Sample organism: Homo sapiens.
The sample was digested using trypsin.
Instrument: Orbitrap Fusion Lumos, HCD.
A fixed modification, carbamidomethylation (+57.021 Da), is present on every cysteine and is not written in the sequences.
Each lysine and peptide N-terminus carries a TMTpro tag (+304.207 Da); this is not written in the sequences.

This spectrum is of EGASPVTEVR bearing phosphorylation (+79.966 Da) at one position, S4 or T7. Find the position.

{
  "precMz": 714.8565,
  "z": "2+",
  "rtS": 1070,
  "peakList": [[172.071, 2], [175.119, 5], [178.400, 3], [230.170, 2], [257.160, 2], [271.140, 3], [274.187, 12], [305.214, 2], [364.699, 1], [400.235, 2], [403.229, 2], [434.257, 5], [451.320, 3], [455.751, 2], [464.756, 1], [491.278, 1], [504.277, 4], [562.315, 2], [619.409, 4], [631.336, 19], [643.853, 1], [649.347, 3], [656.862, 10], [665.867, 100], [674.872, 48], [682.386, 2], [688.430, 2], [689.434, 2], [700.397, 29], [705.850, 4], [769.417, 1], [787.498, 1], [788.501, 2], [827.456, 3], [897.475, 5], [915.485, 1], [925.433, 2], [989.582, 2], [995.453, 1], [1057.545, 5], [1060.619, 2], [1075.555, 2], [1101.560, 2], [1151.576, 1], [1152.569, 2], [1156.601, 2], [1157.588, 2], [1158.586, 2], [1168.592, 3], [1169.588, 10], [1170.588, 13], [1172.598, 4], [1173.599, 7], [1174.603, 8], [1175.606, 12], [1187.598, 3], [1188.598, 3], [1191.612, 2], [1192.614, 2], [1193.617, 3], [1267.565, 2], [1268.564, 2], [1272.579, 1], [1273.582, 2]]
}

The modification sits at S4, so the peptide is EGAS(ph)PVTEVR. Placement on S4 fits y4 at 504.277, y6 at 700.397 and b6 at 925.433; placement on T7 does not.

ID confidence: confident
Assigned peaks:
175.119  y1
257.160  y2-NH3
274.187  y2
305.214  whole tag
403.229  y3
434.257  b1
491.278  b2
504.277  y4
562.315  b3
631.336  b4-H3PO4
665.867  precursor-H3PO4²⁺
682.386  y6-H2O
700.397  y6
705.850  precursor-H2O²⁺
769.417  y7-H3PO4
827.456  b6-H3PO4
897.475  y9-H3PO4
925.433  b6
995.453  y9
1057.545  b8-H3PO4